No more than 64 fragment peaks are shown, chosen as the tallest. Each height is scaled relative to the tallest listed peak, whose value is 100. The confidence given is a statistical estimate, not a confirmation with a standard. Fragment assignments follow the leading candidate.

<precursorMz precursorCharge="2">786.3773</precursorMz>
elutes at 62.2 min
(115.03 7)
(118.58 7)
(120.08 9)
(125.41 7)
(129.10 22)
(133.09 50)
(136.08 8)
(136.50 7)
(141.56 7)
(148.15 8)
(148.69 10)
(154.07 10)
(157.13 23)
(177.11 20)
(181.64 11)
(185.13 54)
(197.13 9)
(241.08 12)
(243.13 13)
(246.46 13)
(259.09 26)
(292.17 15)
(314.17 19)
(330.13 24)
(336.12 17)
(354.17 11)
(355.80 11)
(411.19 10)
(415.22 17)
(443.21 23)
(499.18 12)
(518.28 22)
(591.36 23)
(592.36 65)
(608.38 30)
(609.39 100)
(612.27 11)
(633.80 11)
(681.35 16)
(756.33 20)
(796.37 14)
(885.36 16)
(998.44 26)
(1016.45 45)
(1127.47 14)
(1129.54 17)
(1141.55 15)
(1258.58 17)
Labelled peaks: y(4) at 518.28, y(5) +Y at 681.35, y(6) +D at 796.37, y(8) +GY at 1016.45, y(9) +L at 1129.54, y(10) +E at 1258.58, b(2) +LA at 185.13, b(3) +E at 314.17, b(4) +E at 443.21, y(2)-18 at 243.13, y(8)-18 at 998.44, a(2) at 157.13, a(4) at 415.22, AEE internal at 330.13, GYD internal at 336.12, GYDY internal at 499.18, imm. Y at 136.08
Top hit: LAEELGYDYKEEL
P(correct): 99%
Precursor error: -0.1 ppm; Backbone bonds with an ion: 7 of 12; Measured neutral mass: 1570.740 Da; Order taken from the database: L1-A2, G6-Y7, K10-L13

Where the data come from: This sample is of Streptococcus pneumoniae origin. Surface proteomics of 11 genetically diverse clinical Streptococcus pneumoniae strains, selected by pan-genome analysis, to find species-specific protein and peptide biomarkers for diagnostics and treatment targets. Each strain was surface-shaved with trypsin in three biological replicates and analysed by label-free LC-MS/MS. Recorded for this sample: strain: CCUG 17113; material: intact cells (surface-shaved peptides); medium: Columbia agar with 5% horse blood; time: 18 h (stationary phase); extract: trypsin surface shaving; method: Orbitrap Fusion Lumos, DDA. Proteolysis: trypsin.